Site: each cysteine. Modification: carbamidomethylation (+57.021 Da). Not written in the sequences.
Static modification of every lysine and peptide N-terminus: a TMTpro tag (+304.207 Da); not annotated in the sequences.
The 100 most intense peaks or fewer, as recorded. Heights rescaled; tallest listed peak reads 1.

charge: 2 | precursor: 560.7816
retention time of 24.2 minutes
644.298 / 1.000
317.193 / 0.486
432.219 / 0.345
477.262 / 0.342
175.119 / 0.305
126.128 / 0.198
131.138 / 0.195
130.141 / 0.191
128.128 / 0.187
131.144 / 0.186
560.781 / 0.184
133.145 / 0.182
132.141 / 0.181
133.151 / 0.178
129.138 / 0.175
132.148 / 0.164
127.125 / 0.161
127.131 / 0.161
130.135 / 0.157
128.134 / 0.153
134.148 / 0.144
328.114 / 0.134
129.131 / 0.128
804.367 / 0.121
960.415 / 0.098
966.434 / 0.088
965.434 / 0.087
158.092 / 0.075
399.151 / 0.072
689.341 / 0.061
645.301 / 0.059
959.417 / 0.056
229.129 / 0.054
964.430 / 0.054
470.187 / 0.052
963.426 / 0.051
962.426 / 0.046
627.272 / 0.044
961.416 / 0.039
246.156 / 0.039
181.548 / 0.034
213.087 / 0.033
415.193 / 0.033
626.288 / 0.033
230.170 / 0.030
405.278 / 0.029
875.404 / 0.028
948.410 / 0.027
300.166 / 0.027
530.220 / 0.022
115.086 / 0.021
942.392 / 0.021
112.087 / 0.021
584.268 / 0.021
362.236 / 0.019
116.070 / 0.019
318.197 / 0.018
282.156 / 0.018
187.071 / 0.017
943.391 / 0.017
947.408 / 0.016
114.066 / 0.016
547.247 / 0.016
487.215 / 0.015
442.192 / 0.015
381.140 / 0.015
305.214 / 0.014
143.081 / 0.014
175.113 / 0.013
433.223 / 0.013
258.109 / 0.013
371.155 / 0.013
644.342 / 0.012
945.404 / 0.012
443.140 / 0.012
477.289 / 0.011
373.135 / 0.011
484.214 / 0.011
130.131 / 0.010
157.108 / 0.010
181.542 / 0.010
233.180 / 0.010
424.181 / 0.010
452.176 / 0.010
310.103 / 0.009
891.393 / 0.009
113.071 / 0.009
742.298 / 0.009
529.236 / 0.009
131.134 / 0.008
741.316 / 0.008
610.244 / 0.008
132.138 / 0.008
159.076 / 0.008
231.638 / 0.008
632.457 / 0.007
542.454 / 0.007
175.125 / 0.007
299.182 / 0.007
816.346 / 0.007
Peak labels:
y1 +R: 175.119
y2 +A: 246.156
y3 +A: 317.193
y4 +D: 432.219
y5 +D: 547.247
y6 +P: 644.298
b1 +G: 362.236
b2 +D: 477.262
b4 +PD: 689.341
b5 +D: 804.367
b6 +A: 875.404
y1-H2O: 157.108
y1-NH3: 158.092
y2-NH3: 229.129
y3-H2O: 299.182
y3-NH3: 300.166
y4-NH3: 415.193
y5-H2O: 529.236
y5-NH3: 530.220
y6-H2O: 626.288
y6-NH3: 627.272
y7-H2O: 741.316
y7-NH3: 742.298
p²⁺: 560.781
int. AA-CO: 115.086
int. AA: 143.081
int. DA-CO: 159.076
int. DA: 187.071
int. DP: 213.087
int. DAA: 258.109
int. DPD: 328.114
int. DDAA: 373.135
int. PDDA: 399.151
int. DPDD: 443.140
int. PDDAA: 470.187
imm R-NH3: 112.087
tag ion: 305.214
reporter: 126.128
reporter: 127.125
reporter: 127.131
reporter: 128.128
reporter: 128.134
reporter: 129.131
reporter: 129.138
reporter: 130.131
reporter: 130.135
reporter: 130.141
reporter: 131.134
reporter: 131.138
reporter: 131.144
reporter: 132.138
reporter: 132.141
reporter: 132.148
reporter: 133.145
reporter: 133.151
reporter: 134.148
y3 isotope: 318.197
y4 isotope: 433.223
y6 isotope: 645.301
Matches:
1. GDPDDAAR, 99%
PTMs: only the fixed ones | Elemental formula: C39[13C]7H74N12[15N]2O18 | Precursor error: +0.5 ppm | Bonds covered: 7 of 7 | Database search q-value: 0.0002 | Taxon: Mus musculus | Order taken from the database: none

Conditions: Material from Mus musculus was analysed. Cryopulverized cerebellum lysed by sonication, DTT/CAA, SP3 cleanup and on-bead Trypsin/LysC digestion; TMTpro labeling and high pH reverse phase fractionation; EASY-nLC 1200, 50 cm EASY-Spray column, Orbitrap Eclipse with MS2, SPS-MS3 or RTS-MS3 acquisition. Sample conditions: material: cerebellum; tmt mix: wild type and Fmr1 knockout. The sample was digested using trypsin. Measured on Orbitrap Eclipse (HCD).